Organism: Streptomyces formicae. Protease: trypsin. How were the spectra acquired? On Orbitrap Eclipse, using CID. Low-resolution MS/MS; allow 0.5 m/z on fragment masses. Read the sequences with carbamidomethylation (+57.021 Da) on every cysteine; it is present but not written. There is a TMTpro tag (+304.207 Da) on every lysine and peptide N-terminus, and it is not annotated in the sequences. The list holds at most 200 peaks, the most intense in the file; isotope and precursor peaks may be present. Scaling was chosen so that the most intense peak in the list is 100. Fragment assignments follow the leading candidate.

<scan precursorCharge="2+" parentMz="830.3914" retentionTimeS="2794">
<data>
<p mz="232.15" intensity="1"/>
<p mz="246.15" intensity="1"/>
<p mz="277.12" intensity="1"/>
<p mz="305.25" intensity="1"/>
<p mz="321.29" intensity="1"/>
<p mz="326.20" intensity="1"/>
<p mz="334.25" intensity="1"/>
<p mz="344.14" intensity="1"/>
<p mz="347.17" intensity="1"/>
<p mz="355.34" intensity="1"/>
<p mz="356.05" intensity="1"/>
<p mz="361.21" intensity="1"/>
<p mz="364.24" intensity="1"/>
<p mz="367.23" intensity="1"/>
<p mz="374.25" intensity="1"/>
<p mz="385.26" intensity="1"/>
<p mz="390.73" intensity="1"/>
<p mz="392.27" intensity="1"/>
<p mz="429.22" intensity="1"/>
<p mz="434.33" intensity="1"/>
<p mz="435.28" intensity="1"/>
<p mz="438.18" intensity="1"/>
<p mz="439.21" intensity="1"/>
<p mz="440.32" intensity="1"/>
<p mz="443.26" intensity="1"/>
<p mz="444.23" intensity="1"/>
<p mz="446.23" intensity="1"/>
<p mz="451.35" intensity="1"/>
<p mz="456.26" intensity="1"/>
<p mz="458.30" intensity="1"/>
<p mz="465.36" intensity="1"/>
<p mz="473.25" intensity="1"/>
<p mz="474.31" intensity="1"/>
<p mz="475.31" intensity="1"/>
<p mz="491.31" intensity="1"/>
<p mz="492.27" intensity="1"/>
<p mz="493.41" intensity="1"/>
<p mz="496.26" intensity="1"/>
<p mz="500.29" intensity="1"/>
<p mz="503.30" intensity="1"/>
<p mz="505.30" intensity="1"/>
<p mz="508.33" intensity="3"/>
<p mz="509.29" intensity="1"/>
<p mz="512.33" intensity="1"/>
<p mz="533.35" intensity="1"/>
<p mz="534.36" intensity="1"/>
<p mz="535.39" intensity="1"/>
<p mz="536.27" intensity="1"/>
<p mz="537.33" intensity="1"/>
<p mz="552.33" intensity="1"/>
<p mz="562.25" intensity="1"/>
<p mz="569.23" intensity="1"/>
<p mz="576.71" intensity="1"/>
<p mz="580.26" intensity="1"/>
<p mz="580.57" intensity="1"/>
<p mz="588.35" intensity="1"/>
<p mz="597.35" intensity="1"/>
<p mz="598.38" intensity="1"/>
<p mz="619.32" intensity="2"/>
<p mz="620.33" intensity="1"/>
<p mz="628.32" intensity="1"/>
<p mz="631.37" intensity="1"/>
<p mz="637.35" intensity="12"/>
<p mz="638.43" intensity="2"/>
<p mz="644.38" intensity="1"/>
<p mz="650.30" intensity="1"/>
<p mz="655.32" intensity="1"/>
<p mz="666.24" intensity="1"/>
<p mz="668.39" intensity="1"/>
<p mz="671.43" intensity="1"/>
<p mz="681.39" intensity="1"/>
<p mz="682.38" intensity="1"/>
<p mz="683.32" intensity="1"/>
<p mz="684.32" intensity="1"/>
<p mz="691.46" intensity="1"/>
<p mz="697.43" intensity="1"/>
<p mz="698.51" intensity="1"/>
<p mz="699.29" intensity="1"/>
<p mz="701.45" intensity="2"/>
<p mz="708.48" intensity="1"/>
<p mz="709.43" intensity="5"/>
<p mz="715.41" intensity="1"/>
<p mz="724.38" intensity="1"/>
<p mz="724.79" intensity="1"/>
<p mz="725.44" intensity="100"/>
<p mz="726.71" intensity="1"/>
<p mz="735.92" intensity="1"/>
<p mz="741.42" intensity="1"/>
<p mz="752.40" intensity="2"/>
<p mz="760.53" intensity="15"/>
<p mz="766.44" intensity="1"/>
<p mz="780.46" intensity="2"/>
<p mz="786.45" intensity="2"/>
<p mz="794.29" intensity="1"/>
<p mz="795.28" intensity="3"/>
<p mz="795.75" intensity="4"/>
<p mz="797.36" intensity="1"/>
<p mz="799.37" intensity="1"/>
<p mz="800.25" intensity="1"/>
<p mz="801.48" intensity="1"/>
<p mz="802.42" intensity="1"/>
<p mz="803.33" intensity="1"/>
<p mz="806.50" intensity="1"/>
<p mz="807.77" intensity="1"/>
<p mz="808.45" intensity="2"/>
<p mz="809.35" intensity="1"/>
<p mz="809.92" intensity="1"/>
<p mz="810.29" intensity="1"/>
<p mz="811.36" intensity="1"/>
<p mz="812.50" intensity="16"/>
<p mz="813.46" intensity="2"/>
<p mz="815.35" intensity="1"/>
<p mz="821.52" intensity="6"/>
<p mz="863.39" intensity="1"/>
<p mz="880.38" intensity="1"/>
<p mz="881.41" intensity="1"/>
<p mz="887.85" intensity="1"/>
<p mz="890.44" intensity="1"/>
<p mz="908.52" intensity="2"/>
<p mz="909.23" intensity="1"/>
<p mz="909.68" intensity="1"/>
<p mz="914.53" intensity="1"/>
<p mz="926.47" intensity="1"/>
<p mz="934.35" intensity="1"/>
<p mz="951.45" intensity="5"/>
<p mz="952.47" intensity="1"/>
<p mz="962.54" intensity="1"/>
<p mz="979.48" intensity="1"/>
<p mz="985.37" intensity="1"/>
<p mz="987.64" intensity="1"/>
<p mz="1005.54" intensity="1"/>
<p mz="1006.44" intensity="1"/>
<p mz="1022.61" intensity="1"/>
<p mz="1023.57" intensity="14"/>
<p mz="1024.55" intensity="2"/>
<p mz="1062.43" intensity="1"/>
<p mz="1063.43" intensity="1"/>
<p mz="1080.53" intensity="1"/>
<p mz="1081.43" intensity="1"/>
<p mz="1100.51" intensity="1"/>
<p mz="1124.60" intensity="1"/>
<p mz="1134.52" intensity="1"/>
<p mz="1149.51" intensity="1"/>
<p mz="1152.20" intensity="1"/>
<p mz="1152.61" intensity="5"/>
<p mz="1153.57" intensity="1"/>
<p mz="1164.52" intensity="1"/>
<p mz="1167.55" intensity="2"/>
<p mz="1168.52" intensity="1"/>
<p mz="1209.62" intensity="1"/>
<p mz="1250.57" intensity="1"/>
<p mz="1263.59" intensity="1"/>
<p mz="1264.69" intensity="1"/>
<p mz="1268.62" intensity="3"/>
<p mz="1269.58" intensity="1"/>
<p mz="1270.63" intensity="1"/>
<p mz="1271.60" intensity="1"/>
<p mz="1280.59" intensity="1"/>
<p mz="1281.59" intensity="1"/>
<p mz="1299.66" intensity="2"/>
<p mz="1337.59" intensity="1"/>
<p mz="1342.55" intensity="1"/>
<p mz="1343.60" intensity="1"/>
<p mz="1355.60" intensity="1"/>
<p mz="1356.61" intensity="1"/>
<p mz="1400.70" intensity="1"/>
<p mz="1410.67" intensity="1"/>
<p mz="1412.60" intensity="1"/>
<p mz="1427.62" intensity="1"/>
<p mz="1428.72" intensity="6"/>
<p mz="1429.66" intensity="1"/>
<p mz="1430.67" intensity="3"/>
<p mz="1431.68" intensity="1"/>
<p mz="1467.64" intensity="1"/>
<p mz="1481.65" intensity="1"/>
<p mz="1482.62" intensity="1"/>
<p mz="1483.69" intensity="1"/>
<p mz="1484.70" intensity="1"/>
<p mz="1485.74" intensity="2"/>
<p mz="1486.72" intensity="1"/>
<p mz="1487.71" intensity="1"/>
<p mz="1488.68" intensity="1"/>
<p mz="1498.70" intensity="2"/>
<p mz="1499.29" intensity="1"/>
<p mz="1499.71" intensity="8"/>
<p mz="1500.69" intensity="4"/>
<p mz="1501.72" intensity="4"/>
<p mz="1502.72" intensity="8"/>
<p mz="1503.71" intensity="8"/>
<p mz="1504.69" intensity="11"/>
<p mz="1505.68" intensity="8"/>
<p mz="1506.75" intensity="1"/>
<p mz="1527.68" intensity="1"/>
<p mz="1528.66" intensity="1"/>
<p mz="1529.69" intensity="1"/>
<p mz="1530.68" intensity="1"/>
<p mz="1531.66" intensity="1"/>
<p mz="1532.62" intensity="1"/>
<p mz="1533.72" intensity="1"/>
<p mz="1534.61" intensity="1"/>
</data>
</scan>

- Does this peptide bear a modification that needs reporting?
  No modifications to list.

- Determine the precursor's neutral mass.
  From (m/z − 1.00728) × 2 we get 1658.768 Da.

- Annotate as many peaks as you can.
  y4: 508.33
y5 +E: 637.35
y8 +AQD: 951.45
y10 +SE: 1167.55
y11 +T: 1268.62
b4: 709.43
b5 +A: 780.46
b6 +Q: 908.52
b7 +D: 1023.57
b8 +E: 1152.61
b10 +FE: 1428.72
precursor-H2O^2+: 821.52
y4 isotope: 509.29
y5 isotope: 638.43
y8 isotope: 952.47
b7 isotope: 1024.55
b8 isotope: 1153.57
y10 isotope: 1168.52
y11 isotope: 1269.58
b10 isotope: 1429.66

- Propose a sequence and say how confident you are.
  * STSEAQDEFEGR (99%)

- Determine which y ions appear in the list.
  y4, y5, y8, y10 and y11.

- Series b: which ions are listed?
  b4, b5, b6, b7, b8 and b10.

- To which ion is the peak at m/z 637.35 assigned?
  At m/z 637.35: y5, corresponding to the last 5 residues (EFEGR), charge 1+.